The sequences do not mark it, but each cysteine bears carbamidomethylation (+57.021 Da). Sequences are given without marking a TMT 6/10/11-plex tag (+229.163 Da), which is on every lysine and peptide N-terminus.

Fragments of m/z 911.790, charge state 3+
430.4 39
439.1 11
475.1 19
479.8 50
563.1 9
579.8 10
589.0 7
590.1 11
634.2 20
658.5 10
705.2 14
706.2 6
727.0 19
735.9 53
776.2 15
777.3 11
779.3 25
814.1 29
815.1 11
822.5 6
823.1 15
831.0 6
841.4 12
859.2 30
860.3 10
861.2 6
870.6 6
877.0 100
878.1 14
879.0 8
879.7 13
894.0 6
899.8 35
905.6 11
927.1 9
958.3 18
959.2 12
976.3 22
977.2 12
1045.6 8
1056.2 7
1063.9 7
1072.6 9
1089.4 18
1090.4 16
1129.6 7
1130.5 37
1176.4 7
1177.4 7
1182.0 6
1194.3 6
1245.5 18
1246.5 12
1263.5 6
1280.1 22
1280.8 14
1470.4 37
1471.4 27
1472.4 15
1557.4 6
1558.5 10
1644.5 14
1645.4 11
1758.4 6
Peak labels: y4+ 475.1, y5+ 590.1, y6+ 727.0, y7+ 814.1, y8+ 927.1, y9+ 1056.2, y13+ 1470.4, y13++ 735.9, y14+ 1557.4, y14++ 779.3, y15+ 1644.5, y15++ 823.1, y16++ 879.7, b3+ 563.1, b4+ 634.2, b5+ 705.2, b6+ 776.2, b7+ 877.0, b7++ 439.1, b8+ 976.3, b9+ 1089.4, b10+ 1176.4, b11+ 1263.5, b19++ 1072.6, b20++ 1130.5, b21++ 1194.3, b23++ 1280.1, b7-H2O+ 859.2, b8-H2O+ 958.3, b11-H2O+ 1245.5, p-H2O+++ 905.6, b5+ iso1 706.2, y7+ iso1 815.1, b7-H2O+ iso1 860.3, b7+ iso1 878.1, b8-H2O+ iso1 959.2, b8+ iso1 977.2, b10+ iso1 1177.4, b11-H2O+ iso1 1246.5, y13+ iso1 1471.4, y15+ iso1 1645.4
Proposed sequence: GLYAAATVISSPSTEELSHDQGDR
Confidence: 0.99
Also possible: none
Chemical formula: C113[13C]4H186N31[15N]O43; Theoretical neutral mass: 2732.3456 Da; Cleavages seen: 17 of 23; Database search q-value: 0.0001; Organism: Mus musculus; Neutral mass: 2732.348 Da

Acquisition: The origin of the sample is Mus musculus. Protein cleavage by trypsin. Fragmentation | CID. MS2 resolution: low (0.5 m/z tolerance).